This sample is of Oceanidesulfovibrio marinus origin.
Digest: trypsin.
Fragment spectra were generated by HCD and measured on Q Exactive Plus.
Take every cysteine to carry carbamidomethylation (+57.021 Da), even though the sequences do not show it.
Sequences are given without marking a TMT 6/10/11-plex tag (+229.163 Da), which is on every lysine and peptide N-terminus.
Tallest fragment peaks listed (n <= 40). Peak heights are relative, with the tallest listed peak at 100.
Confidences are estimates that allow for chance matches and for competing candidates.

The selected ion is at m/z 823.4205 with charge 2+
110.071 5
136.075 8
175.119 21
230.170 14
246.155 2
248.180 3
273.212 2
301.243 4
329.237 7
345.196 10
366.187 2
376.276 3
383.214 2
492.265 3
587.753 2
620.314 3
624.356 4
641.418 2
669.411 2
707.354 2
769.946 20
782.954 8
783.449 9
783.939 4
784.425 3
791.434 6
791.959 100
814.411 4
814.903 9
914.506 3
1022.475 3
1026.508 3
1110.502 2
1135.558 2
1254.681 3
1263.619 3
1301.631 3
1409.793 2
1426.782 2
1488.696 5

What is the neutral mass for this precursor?
It comes to 1644.826 Da, via (m/z − 1.00728) × 2.

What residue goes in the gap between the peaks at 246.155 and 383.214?
For a gap of 137.059, the match is histidine (H), with residue mass 137.059.

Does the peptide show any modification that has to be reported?
None to report.

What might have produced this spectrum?
DFQSWELQHAR
Confidence: 99%

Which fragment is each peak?
y1 175.119, y2 246.155, y3 383.214, y5 624.356, y8 1026.508, y10 1301.631, b1 345.196, b2 492.265, b4 707.354, b6 1022.475, b7 1135.558, b8 1263.619, y3-NH3 366.187, parent-H2O++ 814.411, parent-NH3++ 814.903, imm(H) 110.071, tag ion 230.170

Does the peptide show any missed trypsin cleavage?
No missed sites.

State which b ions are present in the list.
b1, b2, b4, b6, b7 and b8.